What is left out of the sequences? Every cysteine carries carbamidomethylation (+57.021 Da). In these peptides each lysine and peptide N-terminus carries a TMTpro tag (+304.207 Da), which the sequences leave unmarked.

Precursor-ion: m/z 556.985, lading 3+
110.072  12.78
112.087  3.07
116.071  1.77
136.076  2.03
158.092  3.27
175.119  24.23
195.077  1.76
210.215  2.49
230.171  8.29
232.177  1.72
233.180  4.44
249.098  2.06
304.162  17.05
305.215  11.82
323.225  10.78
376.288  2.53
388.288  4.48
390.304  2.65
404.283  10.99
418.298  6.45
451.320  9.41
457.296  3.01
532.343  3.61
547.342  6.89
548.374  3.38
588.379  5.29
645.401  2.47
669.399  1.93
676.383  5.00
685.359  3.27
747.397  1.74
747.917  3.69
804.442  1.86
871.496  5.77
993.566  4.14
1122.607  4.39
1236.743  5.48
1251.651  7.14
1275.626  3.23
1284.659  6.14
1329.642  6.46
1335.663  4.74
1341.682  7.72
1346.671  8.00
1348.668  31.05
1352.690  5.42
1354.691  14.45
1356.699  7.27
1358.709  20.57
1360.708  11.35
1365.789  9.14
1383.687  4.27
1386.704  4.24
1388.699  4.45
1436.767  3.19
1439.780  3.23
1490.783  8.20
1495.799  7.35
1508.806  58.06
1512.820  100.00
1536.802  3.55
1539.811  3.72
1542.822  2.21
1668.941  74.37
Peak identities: 175.119 = y1 +R, 304.162 = y2 +E, 993.566 = y5 +QKE, 1122.607 = y6 +E, 1251.651 = y7 +E, 418.298 = b1 +I, 547.342 = b2 +E, 676.383 = b3 +E, 804.442 = b4 +Q, 1236.743 = b5 +K, 1365.789 = b6 +E, 747.917 = b7 2+ +E, 158.092 = y1-NH3, 390.304 = a1, 1668.941 = parent, 112.087 = imm R-NH3, 305.215 = intact tag
Sequence: IEEQKEER - 99%
Mods: only the fixed ones
Monoisotopic mass: 1667.9339 Da
Precursor neutral mass: 1667.933 Da
Residues the ladder does not order: none

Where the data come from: The sample is from Python bivittatus. Conditions of this sample: material: heart ventricle tissue; mixed: pooled feeding timepoints (TMT multiplex). Proteolysis was carried out with trypsin. The instrument used was Q Exactive HF-X. Fragments with a clear isotope pattern were recalculated as singly charged ions.